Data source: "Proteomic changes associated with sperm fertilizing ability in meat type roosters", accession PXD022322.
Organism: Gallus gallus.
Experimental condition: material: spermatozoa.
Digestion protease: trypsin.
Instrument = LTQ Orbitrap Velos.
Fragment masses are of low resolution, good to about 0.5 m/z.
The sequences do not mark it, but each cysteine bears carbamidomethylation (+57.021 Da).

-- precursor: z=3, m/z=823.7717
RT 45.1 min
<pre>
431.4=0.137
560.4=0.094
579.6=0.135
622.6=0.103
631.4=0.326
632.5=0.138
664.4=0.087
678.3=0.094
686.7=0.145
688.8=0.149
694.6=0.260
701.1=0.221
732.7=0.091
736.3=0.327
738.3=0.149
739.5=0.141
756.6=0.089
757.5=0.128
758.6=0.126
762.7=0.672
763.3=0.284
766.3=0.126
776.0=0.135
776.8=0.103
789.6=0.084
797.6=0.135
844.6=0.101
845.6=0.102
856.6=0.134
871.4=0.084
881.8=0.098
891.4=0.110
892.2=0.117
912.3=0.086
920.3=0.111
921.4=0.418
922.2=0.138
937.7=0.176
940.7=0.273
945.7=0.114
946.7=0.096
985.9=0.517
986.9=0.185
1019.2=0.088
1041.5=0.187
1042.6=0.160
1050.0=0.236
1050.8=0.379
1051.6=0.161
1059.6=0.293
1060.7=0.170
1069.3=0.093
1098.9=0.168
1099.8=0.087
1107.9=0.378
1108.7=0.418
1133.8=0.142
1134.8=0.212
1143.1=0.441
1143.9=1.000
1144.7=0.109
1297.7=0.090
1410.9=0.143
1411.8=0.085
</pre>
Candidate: AIADEEELKVQAINTNVAEKQR [99%]
Molecular formula: C104H177N31O38
Precursor mass error: +2.5 ppm
Backbone bonds with an ion: 17 of 21
From protein: Dynein axonemal heavy chain 17 (DNAH17, A0A8V1ALF6)
Residues: 3089-3110
Taxon: Gallus gallus
Measured neutral mass: 2468.293 Da
Residues the ladder does not order: A1-I2, N16-V17, K20-R22
Fragment assignments:
431.4,y3
560.4,y4
622.6,y11++
631.4,y5
632.5,y5 isotope
686.7,y12++
736.3,y13++
763.3,b14++
844.6,y7
856.6,y15++
871.4,b8
920.3,b17++
921.4,y16++
945.7,y8
985.9,y17++
1050.0,y18++
1059.6,y9
1060.7,y9 isotope
1107.9,y19++
1143.1,y20++
1297.7,b12
1410.9,b13
1411.8,b13 isotope